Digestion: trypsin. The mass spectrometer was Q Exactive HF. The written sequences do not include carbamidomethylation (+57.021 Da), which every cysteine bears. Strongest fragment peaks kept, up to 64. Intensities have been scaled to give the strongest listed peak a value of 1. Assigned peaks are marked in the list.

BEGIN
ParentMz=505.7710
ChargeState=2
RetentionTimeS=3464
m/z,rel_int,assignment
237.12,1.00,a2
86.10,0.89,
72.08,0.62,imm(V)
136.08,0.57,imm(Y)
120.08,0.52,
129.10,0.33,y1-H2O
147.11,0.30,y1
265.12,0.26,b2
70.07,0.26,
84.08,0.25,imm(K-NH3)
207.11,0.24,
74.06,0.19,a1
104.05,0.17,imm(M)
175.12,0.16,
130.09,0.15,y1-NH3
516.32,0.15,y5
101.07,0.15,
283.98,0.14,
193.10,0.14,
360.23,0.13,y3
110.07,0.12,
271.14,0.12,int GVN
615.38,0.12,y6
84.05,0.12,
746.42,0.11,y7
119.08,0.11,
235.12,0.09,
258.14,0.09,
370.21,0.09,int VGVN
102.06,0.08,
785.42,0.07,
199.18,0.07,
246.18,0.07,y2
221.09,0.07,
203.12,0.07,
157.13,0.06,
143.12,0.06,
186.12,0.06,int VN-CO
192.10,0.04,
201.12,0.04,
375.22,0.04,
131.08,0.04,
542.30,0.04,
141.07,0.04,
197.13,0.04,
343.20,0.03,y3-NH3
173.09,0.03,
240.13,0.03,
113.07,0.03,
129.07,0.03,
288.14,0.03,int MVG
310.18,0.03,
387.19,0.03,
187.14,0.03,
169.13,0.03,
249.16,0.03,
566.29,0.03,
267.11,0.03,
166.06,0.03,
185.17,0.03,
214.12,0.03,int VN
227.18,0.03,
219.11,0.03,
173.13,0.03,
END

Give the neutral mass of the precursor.
Subtract 1.00728 from the m/z and multiply the result by 2: 1009.527 Da.

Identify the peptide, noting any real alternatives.
- TYMVGVNVK | 99%

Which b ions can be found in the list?
b2.

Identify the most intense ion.
You are looking at a2 at m/z 237.12, which corresponds to the first 2 residues (TY), charge 1+, minus CO.

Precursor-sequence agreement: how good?
+0.8 ppm, based on a calculated m/z of 505.7706.

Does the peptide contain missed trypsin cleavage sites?
None.